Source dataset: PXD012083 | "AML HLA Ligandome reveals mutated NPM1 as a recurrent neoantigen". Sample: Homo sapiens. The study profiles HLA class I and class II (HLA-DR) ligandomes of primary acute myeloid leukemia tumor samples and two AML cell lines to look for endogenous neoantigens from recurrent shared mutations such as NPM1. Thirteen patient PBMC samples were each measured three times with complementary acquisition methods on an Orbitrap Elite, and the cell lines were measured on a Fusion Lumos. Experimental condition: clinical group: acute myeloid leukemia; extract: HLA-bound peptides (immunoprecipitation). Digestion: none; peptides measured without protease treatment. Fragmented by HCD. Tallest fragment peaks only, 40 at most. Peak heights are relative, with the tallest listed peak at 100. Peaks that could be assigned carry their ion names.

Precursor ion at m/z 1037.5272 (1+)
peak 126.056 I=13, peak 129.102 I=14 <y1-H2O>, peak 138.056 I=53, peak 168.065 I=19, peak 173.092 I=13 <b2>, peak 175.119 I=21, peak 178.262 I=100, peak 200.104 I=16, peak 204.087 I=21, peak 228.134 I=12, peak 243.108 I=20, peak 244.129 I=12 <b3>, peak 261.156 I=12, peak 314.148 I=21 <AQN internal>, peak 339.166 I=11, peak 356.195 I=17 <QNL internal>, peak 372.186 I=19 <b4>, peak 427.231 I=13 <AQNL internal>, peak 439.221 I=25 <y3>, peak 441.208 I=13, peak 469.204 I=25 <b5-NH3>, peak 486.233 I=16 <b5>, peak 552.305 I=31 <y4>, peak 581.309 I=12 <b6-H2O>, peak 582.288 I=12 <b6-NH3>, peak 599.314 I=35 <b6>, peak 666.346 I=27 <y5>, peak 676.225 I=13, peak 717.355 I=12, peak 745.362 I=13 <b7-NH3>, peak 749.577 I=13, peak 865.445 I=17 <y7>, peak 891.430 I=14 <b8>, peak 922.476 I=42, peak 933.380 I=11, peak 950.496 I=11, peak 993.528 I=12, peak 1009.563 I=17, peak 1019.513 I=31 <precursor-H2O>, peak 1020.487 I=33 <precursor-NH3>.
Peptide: TAAQNLYEK [firm]
Chemical formula: C45H72N12O16
Calculated mass: 1036.5189 Da
Error: +1.0 ppm
Explained intensity: 47%
Bond coverage: 6 of 8
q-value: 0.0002
Organism: Homo sapiens
Measured neutral mass: 1036.520 Da
Order not shown by the fragments: T1-A2, Y7-E8